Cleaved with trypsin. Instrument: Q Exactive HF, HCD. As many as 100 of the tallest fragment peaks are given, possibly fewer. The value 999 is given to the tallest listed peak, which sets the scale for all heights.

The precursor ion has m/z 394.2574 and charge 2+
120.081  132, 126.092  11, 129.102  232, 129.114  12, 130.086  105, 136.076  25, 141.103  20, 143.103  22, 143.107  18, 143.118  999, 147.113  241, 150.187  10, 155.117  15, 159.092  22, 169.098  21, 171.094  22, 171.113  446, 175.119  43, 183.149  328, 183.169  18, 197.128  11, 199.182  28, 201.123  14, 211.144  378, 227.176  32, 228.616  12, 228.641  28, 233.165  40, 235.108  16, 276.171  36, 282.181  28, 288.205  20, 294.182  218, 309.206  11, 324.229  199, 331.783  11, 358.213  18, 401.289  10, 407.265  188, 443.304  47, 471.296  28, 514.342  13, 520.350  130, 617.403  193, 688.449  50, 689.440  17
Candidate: VAPLLFK (near certain)
Modified residues: none
Precursor mass error: -0.1 ppm
Matched intensity: 88%
Neutral mass: 786.500 Da
Order taken from the database: V1-A2
Explained peaks: [(120.081, "immonium F"), (129.102, "y1-H2O"), (130.086, "y1-NH3"), (141.103, "internal-AP-CO"), (143.118, "a2"), (147.113, "y1"), (169.098, "internal-AP"), (171.113, "b2"), (183.149, "internal-PL-CO"), (199.182, "internal-LL-CO"), (211.144, "internal-PL"), (227.176, "internal-LL"), (276.171, "y2-H2O"), (282.181, "internal-APL"), (294.182, "y2"), (309.206, "y5^2"), (324.229, "internal-PLL"), (407.265, "y3"), (471.296, "internal-PLLF"), (520.350, "y4"), (617.403, "y5")]